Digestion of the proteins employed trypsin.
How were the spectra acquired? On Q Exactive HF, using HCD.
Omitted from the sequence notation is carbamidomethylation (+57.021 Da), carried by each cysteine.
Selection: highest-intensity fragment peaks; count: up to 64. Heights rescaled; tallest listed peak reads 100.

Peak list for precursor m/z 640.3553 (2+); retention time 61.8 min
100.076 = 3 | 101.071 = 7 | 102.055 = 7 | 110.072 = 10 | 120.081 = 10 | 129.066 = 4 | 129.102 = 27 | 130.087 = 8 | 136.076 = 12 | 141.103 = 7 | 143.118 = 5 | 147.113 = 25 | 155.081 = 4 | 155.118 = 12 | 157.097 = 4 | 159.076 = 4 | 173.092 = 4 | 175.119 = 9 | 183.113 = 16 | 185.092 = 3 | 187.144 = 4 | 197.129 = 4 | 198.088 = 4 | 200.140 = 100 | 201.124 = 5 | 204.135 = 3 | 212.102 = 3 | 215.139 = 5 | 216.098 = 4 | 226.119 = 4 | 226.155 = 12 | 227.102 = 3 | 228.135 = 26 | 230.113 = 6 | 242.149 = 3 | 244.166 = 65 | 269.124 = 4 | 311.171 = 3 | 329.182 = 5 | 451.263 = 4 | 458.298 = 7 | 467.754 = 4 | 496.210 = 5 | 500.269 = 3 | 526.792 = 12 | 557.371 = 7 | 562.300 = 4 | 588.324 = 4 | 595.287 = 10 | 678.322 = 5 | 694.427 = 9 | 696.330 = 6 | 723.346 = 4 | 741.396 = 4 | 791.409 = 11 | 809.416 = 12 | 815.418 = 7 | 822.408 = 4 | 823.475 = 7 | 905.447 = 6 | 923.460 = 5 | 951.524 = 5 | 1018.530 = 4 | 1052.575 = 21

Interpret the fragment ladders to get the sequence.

In neutral form, the 2+ precursor at m/z 640.3553 has a mass of 1278.696 Da.

y ions in order from the C-terminus, measured from water plus a proton (19.018):
y1 147.113: +128.095 = K
y2 244.166: +97.053 = P
y4 458.298: +214.132 = a gap consistent with L/I + T
y5 557.371: +99.073 = V
y6 694.427: +137.056 = H
y7 823.475: +129.048 = E
y8 951.524: +128.049 = Q
y9 1052.575: +101.051 = T
Last y ion to MH+: 227.13 = a gap consistent with A + R, or L/I + N, or Q + V

b fragments, read from the N-terminus, starting with one proton (1.007):
b2 228.135: +227.128 = a gap consistent with A + R, or L/I + N, or Q + V
b3 329.182: +101.047 = T
b ion 723.346: +394.164 = an open gap
b ion 822.408: +99.062 = V
b ion 923.460: +101.052 = T
Between the last b ion and the whole peptide (MH+ - H2O): 338.23 = an open gap

Joining the ladders at b 923.460 and y 244.166: 113.08 = L/I

What the steps support is <gap 227.128>TQEHVTLPK; they leave the rest open. L = Leu or Ile.

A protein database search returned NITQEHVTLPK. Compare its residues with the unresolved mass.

227.128 = NI (calculated 227.127)
Its calculated mass is 1278.693 Da, and the precursor gives 1278.696.

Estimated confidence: high, 99%
Peak labels: [(101.071, "Q immonium"), (102.055, "E immonium"), (110.072, "H immonium"), (129.102, "y(1)-H2O"), (130.087, "y(1)-NH3"), (147.113, "y(1)"), (183.113, "VT-H2O internal"), (187.144, "IT-CO internal"), (197.129, "IT-H2O internal"), (200.140, "a(2)"), (201.124, "VT internal"), (212.102, "TQ-H2O internal"), (215.139, "IT internal"), (226.155, "y(2)-H2O"), (228.135, "b(2)"), (230.113, "TQ internal"), (244.166, "y(2)"), (311.171, "b(3)-H2O"), (329.182, "b(3)"), (458.298, "y(4)"), (467.754, "y(8)-NH3++"), (526.792, "y(9)++"), (557.371, "y(5)"), (694.427, "y(6)"), (723.346, "b(6)"), (822.408, "b(7)"), (823.475, "y(7)"), (905.447, "b(8)-H2O"), (923.460, "b(8)"), (951.524, "y(8)"), (1018.530, "b(9)-H2O"), (1052.575, "y(9)")]